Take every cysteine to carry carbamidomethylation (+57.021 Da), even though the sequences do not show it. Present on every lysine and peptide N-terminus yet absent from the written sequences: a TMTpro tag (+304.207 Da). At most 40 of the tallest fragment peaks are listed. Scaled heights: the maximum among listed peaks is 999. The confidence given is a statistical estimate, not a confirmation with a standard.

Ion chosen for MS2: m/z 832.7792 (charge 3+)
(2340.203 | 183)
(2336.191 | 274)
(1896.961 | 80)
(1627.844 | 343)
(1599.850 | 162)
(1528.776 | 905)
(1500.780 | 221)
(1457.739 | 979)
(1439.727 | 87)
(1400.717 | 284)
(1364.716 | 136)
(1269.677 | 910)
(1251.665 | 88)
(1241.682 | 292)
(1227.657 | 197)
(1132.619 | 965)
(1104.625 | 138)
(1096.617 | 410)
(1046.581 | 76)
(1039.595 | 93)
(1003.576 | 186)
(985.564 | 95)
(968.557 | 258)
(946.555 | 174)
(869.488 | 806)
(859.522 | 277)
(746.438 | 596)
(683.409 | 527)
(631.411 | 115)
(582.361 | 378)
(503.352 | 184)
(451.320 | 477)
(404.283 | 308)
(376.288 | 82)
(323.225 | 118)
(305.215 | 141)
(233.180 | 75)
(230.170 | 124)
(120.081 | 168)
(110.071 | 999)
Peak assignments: immonium H (110.07), b11 (1457.74), b8 (1132.62), b9 (1269.68), b12 (1528.78), y4 (869.49), b4 (746.44), y3 (683.41), y1 (451.32), y7 (1096.62), y2 (582.36), b13 (1627.84), b1 (404.28), a9 (1241.68), b10 (1400.72), b5 (859.52), y5 (968.56), a12 (1500.78), y8 (1227.66), b7 (1003.58), b2 (503.35), b6 (946.56), a13 (1599.85), whole tag (305.22), a8 (1104.63), y9 (1364.72), b3 (631.41), b7-H2O (985.56), y6 (1039.60), b9-H2O (1251.67), b11-H2O (1439.73), a1 (376.29), b15-H2O (1896.96)
Possible peptides:
1. VVQDLSGEHMGAVWTMK [confident]
PTMs: only the fixed ones | Formula: C98[13C]14H180N24[15N]4O31S2 | Precursor mass error: -0.2 ppm | Intensity explained: 92% | Cleavages seen: 16 of 16 | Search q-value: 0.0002 | Neutral mass: 2495.316 Da

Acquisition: The sample under study is from Rattus norvegicus. Sample conditions: material: hippocampus; time: aged (70 weeks old at start); tmt mix: ethanol gavage and water gavage rats; fraction: 8. Proteins were digested with trypsin. Tandem mass spectra were obtained on Q Exactive HF.